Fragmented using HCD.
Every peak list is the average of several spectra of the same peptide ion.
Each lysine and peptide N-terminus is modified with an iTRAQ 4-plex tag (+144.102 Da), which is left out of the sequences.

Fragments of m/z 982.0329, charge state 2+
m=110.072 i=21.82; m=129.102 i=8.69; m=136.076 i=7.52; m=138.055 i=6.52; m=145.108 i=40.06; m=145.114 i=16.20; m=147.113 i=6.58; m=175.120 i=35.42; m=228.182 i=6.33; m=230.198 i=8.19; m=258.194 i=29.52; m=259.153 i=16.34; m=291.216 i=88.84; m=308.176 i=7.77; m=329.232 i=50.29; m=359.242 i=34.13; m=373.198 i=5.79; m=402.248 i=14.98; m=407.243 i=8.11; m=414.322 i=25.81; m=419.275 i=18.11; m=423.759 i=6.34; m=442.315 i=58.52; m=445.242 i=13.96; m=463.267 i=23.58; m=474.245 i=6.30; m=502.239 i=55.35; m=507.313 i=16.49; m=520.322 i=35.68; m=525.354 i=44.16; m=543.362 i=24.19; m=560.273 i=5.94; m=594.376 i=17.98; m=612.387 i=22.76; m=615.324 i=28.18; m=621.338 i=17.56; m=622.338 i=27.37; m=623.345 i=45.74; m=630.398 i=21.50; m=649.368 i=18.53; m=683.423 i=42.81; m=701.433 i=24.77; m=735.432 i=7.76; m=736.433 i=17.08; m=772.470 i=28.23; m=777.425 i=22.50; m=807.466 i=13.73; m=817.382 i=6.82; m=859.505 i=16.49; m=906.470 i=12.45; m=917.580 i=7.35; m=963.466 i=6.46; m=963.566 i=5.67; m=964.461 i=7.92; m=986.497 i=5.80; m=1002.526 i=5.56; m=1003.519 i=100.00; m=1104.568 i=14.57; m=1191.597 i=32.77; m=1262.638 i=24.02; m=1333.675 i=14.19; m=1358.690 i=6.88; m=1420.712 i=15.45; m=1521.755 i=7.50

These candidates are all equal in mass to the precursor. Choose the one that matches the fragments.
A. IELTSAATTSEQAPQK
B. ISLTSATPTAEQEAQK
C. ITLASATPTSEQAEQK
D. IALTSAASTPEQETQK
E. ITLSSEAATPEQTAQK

The answer is D. Number of matched b and y ions: 3 for A, 3 for B, 11 for C, 21 for D and 4 for E.

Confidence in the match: very high
Fragment assignments: 145.108 = whole tag | 230.198 = a1 | 258.194 = b1 | 291.216 = y1 | 329.232 = b2 | 402.248 = y2-NH3 | 414.322 = a3 | 419.275 = y2 | 442.315 = b3 | 520.322 = y3 | 525.354 = b4-H2O | 543.362 = b4 | 612.387 = b5-H2O | 630.398 = b5 | 649.368 = y4 | 683.423 = b6-H2O | 701.433 = b6 | 772.470 = b7 | 777.425 = y5 | 859.505 = b8 | 906.470 = y6 | 986.497 = y7-NH3 | 1003.519 = y7 | 1104.568 = y8 | 1191.597 = y9 | 1262.638 = y10 | 1333.675 = y11 | 1420.712 = y12 | 1521.755 = y13